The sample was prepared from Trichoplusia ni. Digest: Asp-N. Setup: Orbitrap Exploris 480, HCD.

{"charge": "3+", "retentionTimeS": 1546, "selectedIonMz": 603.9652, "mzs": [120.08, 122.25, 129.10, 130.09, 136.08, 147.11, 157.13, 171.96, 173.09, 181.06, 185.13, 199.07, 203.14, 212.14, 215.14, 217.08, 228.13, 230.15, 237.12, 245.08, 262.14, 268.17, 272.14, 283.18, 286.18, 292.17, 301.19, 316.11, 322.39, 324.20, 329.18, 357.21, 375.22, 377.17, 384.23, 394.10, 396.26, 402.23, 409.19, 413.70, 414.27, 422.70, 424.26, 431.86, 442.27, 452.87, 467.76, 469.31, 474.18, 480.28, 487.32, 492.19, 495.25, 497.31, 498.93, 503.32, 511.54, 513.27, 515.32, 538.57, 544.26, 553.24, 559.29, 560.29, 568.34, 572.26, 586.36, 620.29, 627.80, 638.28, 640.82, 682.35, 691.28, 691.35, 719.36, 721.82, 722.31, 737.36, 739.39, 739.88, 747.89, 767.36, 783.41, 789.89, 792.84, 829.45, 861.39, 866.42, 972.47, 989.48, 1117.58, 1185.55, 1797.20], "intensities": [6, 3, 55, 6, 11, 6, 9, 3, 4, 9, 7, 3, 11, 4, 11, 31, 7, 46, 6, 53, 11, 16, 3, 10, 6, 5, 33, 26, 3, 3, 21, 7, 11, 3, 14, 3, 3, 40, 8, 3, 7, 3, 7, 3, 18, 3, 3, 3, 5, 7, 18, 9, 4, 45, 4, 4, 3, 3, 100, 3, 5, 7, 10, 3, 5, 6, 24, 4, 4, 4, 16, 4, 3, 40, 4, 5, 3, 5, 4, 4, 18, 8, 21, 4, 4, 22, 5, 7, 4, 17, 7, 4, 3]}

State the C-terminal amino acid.
Lysine, written K.

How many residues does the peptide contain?
Number of residues: 15.

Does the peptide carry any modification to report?
Yes. Modification list: carbamidomethylation on C8.

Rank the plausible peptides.
DEAITYKC(cam)PKDREGK
Confidence: 99%

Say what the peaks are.
* 129.10 = y1-H2O+
* 245.08 = b2+
* 691.35 = y11++
* 217.08 = a2+
* 316.11 = b3+
* 829.45 = y7+
* 783.41 = y13++
* 747.89 = y12++
* 989.48 = y8+
* 640.82 = y10++
* 268.17 = AIT-H2O internal
* 136.08 = Y immonium
* 559.29 = y9++
* 553.24 = TYKC(cam) internal
* 1117.58 = y9+
* 147.11 = y1+
* 286.18 = AIT internal
* 130.09 = y1-NH3+
* 682.35 = y11-H2O++
* 495.25 = y8++
* 498.93 = y12+++